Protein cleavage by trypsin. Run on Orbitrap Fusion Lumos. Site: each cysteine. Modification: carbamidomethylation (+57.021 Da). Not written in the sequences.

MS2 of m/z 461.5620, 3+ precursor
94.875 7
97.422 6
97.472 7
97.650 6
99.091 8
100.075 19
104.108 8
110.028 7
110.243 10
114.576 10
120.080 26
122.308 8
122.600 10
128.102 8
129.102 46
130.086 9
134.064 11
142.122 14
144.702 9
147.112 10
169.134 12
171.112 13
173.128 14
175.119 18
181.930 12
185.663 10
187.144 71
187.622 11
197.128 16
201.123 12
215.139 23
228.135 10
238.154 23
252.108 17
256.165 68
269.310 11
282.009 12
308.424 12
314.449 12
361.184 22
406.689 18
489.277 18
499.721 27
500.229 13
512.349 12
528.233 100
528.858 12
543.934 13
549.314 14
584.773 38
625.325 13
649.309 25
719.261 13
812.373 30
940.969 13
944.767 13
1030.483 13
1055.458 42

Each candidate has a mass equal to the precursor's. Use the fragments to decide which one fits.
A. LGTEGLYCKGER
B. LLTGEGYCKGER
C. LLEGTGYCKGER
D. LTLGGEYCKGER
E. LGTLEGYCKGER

LTLGGEYCKGER, option D. Ion matches (b and y): 7 for A, 9 for B, 6 for C, 11 for D and 8 for E.

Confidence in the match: confident
Fragment ions: LG internal at 171.112 | y1 at 175.119 | a2 at 187.144 | b2-H2O at 197.128 | b2 at 215.139 | LGG internal at 228.135 | y3 at 361.184 | y6^2+ at 406.689 | y4 at 489.277 | y8^2+ at 499.721 | y9^2+ at 528.233 | y10^2+ at 584.773 | y5 at 649.309 | y6 at 812.373 | y9 at 1055.458